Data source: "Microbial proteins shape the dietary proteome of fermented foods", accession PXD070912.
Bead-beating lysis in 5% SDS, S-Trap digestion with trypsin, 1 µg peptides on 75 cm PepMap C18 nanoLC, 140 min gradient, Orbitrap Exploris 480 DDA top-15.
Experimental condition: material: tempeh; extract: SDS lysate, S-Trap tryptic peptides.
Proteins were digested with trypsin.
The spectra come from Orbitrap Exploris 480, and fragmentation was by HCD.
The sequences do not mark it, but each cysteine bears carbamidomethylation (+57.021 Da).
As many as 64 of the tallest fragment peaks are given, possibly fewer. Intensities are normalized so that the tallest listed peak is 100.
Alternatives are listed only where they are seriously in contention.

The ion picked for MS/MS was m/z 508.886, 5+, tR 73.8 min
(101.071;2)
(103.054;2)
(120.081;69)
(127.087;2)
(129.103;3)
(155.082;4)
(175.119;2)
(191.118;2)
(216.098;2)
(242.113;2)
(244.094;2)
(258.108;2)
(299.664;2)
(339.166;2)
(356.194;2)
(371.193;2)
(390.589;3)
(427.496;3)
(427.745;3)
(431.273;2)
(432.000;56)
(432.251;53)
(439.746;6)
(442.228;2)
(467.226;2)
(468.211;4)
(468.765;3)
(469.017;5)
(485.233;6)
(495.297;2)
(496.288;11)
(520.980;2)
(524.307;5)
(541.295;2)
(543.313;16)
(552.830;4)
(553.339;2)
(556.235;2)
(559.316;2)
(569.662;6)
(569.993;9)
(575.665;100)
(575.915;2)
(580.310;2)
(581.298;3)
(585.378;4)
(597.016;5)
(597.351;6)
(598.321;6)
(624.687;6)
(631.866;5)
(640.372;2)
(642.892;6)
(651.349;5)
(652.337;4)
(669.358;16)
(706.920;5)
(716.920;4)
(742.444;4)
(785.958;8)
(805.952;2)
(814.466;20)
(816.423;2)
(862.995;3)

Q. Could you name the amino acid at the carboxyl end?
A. Arginine, written R.

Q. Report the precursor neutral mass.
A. (m/z − 1.00728) × 5 = 2539.394 Da.

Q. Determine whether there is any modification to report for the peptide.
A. None.

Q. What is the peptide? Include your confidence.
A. QVQELAFPGSAQDVERLLKKQR, confident, 99%

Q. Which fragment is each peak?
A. 101.071 (a1), 120.081 (imm F), 127.087 (int PG-CO), 155.082 (int PG), 175.119 (y1), 216.098 (int GSA), 242.113 (int PGS), 244.094 (int QD), 258.108 (int QE), 339.166 (b3-NH3), 356.194 (b3), 371.193 (int QEL), 390.589 (y9³⁺), 431.273 (y3), 442.228 (int QELA), 467.226 (b4-H2O), 468.211 (b4-NH3), 485.233 (b4), 495.297 (y12³⁺), 524.307 (y13³⁺), 543.313 (y14³⁺), 556.235 (int PGSAQD), 575.665 (y15³⁺), 580.310 (b5-H2O), 581.298 (b5-NH3), 585.378 (y9²⁺), 598.321 (b5), 624.687 (y16³⁺), 642.892 (y10²⁺), 651.349 (b6-H2O), 652.337 (b6-NH3), 669.358 (b6), 706.920 (y11²⁺), 742.444 (y12²⁺), 785.958 (y13²⁺), 805.952 (y14-NH3²⁺), 814.466 (y14²⁺), 816.423 (b7), 862.995 (y15²⁺)

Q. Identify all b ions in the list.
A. b3, b4, b5, b6 and b7.